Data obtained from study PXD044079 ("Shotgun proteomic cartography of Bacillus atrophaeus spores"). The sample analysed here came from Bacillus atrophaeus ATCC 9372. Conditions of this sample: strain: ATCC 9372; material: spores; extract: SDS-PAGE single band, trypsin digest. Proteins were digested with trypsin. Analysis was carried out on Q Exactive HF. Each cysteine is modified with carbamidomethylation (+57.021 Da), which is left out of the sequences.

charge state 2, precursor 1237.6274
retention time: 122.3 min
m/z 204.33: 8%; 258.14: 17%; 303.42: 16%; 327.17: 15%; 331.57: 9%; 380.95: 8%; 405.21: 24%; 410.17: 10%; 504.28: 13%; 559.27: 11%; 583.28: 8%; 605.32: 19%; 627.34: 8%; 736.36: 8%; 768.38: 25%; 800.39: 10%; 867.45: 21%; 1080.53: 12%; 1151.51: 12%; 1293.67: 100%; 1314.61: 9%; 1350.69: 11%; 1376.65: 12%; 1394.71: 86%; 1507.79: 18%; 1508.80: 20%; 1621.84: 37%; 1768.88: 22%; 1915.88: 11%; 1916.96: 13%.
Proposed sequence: SGISVDFFNITPSEIVYTVSGNK
Confidence: firm, 99%
Modifications: none; Error: +1.0 ppm; Backbone bonds with an ion: 11 of 22; From protein: Aspartokinase (BATR1942_06185, A0ABN3Z9D3); Residues: 296-318; Taxon: Bacillus atrophaeus
Explained peaks: 405.21 = y4 | 504.28 = y5 | 605.32 = y6 | 768.38 = y7 | 867.45 = y8 | 1293.67 = y12 | 1394.71 = y13 | 1507.79 = y14 | 1621.84 = y15 | 258.14 = b3 | 559.27 = b6 | 1080.53 = b10 | 327.17 = b4-H2O | 410.17 = internal DFF | 1508.80 = y14 isotope